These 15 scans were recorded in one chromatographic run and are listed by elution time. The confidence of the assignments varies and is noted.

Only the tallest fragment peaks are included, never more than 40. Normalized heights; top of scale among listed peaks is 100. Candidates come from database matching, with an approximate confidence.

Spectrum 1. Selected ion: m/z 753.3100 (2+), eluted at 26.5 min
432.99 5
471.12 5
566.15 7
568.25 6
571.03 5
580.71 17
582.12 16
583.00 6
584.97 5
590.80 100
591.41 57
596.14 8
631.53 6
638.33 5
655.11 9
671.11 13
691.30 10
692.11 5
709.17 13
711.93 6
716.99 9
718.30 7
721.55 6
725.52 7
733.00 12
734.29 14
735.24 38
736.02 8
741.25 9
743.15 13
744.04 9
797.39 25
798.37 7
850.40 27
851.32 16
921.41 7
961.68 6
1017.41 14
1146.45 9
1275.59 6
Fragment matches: y6 596.14; y9 +GGS 797.39; y11 +GY 1017.41; y12 +E 1146.45; y13 +E 1275.59; y13^2+ 638.33; b6 709.17; b4-18 471.12; b6-18 691.30; b6-18 iso1 692.11; y9 iso1 798.37
Peptide: TEEEGYGGSGYGSGR
Probability: 90%
Bond coverage: 5 of 14
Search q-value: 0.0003

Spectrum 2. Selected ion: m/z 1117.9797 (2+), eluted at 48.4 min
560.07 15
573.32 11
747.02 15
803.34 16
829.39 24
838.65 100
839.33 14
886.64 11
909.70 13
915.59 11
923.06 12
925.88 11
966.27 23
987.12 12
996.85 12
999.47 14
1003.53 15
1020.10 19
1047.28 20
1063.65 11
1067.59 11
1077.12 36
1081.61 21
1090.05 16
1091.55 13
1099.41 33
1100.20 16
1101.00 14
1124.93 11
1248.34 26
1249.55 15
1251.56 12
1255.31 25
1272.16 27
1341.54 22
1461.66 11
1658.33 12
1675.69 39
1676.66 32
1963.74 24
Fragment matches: y12 1248.34; y17 1675.69; y17^2+ 838.65; y21^2+ 1067.59; b5 560.07; b10 987.12; b20 1963.74; y17-18^2+ 829.39; y17 iso1 1676.66
Peptide: TDDIDPGSSVSEDDGGSDTLPR
Probability: 60%

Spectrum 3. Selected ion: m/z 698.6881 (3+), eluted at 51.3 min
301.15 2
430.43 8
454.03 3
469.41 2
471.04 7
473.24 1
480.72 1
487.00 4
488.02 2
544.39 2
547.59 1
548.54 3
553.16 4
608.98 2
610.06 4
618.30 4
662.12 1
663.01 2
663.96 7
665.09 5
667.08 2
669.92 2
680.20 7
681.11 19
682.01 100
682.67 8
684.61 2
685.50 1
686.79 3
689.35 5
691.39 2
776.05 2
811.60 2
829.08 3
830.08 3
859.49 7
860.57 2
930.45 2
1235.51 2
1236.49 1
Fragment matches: y8 859.49; y8^2+ 430.43; b11 1235.51; b11^2+ 618.30; b12^2+ +P 667.08; b15^2+ +AFA 811.60; y8 iso1 860.57; b11 iso1 1236.49
Peptide: FSSQIKDEEGNPAFAIVNK
Probability: 90%
Bond coverage: 3 of 18
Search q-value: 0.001

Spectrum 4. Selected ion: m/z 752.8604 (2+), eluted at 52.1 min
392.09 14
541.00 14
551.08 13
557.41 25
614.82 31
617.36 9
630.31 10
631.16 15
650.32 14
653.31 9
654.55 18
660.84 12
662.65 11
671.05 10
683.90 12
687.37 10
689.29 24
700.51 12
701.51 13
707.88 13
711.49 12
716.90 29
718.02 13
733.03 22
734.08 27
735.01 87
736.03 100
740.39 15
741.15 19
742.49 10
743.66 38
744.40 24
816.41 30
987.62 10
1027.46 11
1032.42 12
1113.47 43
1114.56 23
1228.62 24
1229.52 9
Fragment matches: y6 630.31; y8 +GE 816.41; y11 +PAE 1113.47; y11^2+ 557.41; y12 +D 1228.62; y12^2+ 614.82; b3 +FED 392.09; b6 +PAE 689.29; parent-18^2+ 743.66; y11 iso1 1114.56; y12 iso1 1229.52
Peptide: FEDPAEGEDALIAK
Probability: 90%
Bond coverage: 4 of 13
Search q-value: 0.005

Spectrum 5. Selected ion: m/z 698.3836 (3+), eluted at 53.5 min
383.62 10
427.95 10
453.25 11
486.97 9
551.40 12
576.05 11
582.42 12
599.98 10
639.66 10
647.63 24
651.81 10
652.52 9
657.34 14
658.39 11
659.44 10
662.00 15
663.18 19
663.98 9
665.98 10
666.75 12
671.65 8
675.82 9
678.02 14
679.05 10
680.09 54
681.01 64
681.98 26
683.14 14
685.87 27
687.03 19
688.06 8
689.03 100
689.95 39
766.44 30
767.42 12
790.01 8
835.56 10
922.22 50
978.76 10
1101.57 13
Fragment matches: y7 766.44; y17^2+ 922.22; y18^2+ +I 978.76; b9^2+ 486.97; b10 +E 1101.57; b10^2+ 551.40; y7 iso1 767.42
Peptide: HIATGTFDEEIIPIGRPVK
Probability: 90%
Bond coverage: 5 of 18
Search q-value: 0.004

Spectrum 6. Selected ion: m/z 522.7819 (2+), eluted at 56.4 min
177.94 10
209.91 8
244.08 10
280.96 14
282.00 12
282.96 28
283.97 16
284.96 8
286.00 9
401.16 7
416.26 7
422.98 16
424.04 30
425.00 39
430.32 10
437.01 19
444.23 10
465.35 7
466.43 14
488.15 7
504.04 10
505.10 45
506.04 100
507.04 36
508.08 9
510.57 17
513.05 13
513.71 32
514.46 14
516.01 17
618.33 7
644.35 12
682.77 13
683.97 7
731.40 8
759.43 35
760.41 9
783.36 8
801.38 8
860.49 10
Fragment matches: y2 +PK 244.08; y4 +SL 444.23; y6 +SL 644.35; y7 +D 759.43; y8^2+ +L 437.01; y9^2+ +G 465.35; b3 +DGL 286.00; b4 +D 401.16; b5 +S 488.15; b8 +LSL 801.38; b8-18 783.36; parent-18^2+ 513.71; y7 iso1 760.41
Peptide: DGLDSLSLPK
Probability: 99%
Bond coverage: 7 of 9
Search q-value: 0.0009

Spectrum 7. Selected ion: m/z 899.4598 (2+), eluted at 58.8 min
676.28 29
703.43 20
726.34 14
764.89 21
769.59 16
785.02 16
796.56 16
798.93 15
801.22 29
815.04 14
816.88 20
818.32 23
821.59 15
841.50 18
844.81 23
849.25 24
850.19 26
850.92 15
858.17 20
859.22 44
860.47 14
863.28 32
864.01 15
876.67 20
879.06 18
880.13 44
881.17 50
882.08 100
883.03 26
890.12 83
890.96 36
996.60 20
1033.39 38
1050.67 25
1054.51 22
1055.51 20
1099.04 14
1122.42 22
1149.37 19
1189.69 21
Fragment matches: y5 676.28; y8 +DLE 1033.39; y10 +GV 1189.69; b9 880.13; b11 +LE 1122.42; parent-18^2+ 890.12
Peptide: HAADTLGVDLEPLYQR
Probability: 90%
Bond coverage: 4 of 15
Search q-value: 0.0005

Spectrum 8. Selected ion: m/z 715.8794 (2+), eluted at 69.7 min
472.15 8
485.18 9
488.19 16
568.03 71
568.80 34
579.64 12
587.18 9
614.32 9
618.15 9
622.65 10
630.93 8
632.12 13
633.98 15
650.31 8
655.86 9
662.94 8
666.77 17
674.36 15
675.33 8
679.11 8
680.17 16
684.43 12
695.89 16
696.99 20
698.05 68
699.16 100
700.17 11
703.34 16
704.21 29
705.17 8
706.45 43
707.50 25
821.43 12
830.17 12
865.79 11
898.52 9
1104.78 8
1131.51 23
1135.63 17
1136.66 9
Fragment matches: y6 632.12; y7 +A 703.34; y11 1131.51; b8 898.52; a5 587.18; parent-18^2+ 706.45
Peptide: WIADELAVVAESK
Probability: 90%
Bond coverage: 4 of 12
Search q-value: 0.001

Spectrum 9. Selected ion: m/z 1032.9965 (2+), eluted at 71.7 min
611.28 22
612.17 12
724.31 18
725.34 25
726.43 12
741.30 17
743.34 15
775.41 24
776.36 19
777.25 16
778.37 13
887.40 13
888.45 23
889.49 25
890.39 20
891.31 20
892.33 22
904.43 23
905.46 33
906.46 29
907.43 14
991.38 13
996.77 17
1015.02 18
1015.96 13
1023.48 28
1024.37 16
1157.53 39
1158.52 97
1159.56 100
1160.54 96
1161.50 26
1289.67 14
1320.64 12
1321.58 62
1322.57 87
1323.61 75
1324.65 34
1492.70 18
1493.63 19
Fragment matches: b9 892.33
Peptide: EFGGLDTGDDQAALLNPGFK
Probability: 60%

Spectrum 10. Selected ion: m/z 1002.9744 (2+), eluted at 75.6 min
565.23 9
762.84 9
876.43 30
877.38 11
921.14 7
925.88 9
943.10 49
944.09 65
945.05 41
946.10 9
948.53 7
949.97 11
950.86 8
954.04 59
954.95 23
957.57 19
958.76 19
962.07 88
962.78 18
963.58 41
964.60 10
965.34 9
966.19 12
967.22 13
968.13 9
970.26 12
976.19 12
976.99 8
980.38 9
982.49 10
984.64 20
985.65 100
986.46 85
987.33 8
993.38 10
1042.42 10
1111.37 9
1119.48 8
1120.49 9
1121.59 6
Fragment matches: y5 565.23; y8 +PTI 876.43; y9 +S 963.58; b9 1042.42; b10-18 1111.37; y8 iso1 877.38; y9 iso1 964.60
Peptide: FTSDSFEDLSPTIGVDFK
Probability: 60%

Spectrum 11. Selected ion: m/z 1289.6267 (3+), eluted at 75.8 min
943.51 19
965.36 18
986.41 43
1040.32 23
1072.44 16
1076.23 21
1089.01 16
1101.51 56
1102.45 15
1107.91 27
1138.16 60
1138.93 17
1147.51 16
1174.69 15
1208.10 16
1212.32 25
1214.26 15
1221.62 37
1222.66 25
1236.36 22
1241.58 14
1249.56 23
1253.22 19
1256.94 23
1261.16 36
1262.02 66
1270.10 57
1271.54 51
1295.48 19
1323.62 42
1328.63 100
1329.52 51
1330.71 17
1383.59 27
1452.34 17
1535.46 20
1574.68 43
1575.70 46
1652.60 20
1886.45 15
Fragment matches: y9 986.41; y10 +D 1101.51; y12 +GL 1271.54; y13 +G 1328.63; y15 +FV 1574.68; y21^2+ 1107.91; y25^2+ 1323.62; b9 965.36; b12 +GAQ 1221.62; b16 1652.60; b20^2+ 1040.32; b22^2+ +TI 1147.51; b24^2+ +FV 1270.10; b27^2+ +GGL 1383.59; b22-18^2+ 1138.16; b24-18^2+ 1261.16; y10 iso1 1102.45; y13 iso1 1329.52; y15 iso1 1575.70
Peptide: VPIPNTNTQGAQSDNDPNNTTIFVGGLDPNVTEDALK
Probability: 90%
Bond coverage: 9 of 36
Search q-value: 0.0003

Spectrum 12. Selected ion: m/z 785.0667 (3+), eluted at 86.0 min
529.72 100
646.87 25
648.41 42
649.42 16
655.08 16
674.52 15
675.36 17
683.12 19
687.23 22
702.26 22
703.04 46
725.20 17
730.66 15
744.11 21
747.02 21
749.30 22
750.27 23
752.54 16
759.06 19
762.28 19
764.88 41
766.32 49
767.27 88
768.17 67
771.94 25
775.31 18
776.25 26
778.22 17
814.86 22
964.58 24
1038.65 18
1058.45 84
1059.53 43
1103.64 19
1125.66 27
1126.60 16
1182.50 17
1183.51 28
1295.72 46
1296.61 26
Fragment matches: y9 1058.45; y9^2+ 529.72; y14^2+ 750.27; y15^2+ +E 814.86; y18^2+ +DLA 964.58; b12 1125.66; b13 +G 1182.50; b14 +I 1295.72; b14^2+ 648.41; b16-18^2+ 752.54; y9 iso1 1059.53; b12 iso1 1126.60; b14 iso1 1296.61
Peptide: AAALVDLAEDGVGIPEDVLNDTR
Probability: 90%
Bond coverage: 6 of 22
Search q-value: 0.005

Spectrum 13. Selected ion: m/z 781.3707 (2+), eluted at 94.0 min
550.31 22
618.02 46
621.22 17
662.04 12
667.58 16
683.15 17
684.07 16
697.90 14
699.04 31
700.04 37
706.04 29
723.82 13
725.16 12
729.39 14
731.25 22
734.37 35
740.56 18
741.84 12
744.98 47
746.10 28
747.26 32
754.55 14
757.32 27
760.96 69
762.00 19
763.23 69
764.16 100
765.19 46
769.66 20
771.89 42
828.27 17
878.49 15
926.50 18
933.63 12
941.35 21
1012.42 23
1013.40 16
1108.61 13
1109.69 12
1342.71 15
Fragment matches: y4 550.31; y5 +A 621.22; y6 +L 734.37; b7 729.39; b8 +V 828.27; b9 +L 941.35; b10 +A 1012.42; parent-18^2+ 771.89; b10 iso1 1013.40
Peptide: [+42.0106]-ANIDMAAVLADMER
Probability: 90%
Bond coverage: 4 of 13
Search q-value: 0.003

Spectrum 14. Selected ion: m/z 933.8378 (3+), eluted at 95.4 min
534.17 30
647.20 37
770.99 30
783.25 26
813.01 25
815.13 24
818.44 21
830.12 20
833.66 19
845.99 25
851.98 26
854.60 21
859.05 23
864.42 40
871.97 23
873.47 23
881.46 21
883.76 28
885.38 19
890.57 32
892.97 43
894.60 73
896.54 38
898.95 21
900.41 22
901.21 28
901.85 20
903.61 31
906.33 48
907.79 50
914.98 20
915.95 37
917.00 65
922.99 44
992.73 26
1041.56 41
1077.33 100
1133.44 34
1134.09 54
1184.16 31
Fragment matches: y5 534.17; y6 +I 647.20; y19^2+ 898.95; b16^2+ 815.13; b17^2+ +V 864.42; b18^2+ +A 900.41; b21^2+ +ALV 1041.56; b22^2+ +A 1077.33; b23^2+ +I 1134.09; b24^2+ +T 1184.16; b8-18 885.38
Peptide: ISYAQNEPTLVGNAGLVAALVAITNSGR
Probability: 60%

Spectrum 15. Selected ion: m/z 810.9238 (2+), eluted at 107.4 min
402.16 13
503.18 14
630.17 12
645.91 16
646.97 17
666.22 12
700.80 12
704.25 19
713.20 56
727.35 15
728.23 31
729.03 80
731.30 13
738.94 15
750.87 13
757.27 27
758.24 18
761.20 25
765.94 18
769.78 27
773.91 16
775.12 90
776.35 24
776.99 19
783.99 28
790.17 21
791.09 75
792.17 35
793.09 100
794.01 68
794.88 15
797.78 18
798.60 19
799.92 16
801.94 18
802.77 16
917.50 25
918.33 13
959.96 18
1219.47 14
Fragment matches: y4 402.16; y5 +T 503.18; y7 +DL 731.30; y9 +VS 917.50; b7 704.25; b12 1219.47; parent-18^2+ 801.94; y9 iso1 918.33
Peptide: [+42.0106]-MFGVGGIVSDLTGGLR
Probability: 90%
Bond coverage: 4 of 15
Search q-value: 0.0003

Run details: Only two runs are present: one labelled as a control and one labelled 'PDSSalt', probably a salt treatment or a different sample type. The peptides come from proteins digested with trypsin. Frag. method: CID. Fragment tolerance: 0.5 m/z.